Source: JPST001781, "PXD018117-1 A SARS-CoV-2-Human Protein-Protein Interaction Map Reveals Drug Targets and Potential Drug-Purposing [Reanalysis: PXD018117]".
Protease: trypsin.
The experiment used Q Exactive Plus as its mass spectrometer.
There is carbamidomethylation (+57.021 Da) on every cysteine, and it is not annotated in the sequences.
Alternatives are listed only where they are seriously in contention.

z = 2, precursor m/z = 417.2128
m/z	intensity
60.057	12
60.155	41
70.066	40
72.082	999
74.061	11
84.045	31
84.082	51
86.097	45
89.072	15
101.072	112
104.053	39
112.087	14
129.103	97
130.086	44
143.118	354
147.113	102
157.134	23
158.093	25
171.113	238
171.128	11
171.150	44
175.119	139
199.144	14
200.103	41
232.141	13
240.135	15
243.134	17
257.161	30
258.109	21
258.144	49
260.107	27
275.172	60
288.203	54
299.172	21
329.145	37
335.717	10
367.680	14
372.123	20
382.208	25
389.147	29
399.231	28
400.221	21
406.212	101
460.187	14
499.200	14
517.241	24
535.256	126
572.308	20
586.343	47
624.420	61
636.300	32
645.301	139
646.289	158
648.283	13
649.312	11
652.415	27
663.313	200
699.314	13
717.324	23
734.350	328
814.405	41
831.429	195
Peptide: VAQEMQK (0.99)
Mods: none | Mass error: -0.3 ppm | Share of listed intensity explained: 76% | Backbone bonds with an ion: 6 of 6 | Observed mass: 832.411 Da
Fragment annotation: 72.082 (immonium V) | 143.118 (a2) | 734.350 (y6) | 171.113 (b2) | 663.313 (y5) | 646.289 (y5-17) | 645.301 (y5-18) | 535.256 (y4) | 101.072 (immonium Q) | 147.113 (y1) | 406.212 (y3) | 129.103 (y1-18) | 275.172 (y2) | 84.082 (immonium K-17) | 258.144 (y2-17) | 130.086 (y1-17) | 200.103 (int. AQ) | 104.053 (immonium M) | 329.145 (int. AQE) | 84.045 (immonium E-18) | 257.161 (y2-18) | 389.147 (int. QEM) | 260.107 (int. MQ) | 517.241 (y4-18) | 717.324 (y6-17) | 258.109 (int. QE) | 299.172 (b3) | 367.680 (y6^2+) | 460.187 (int. AQEM)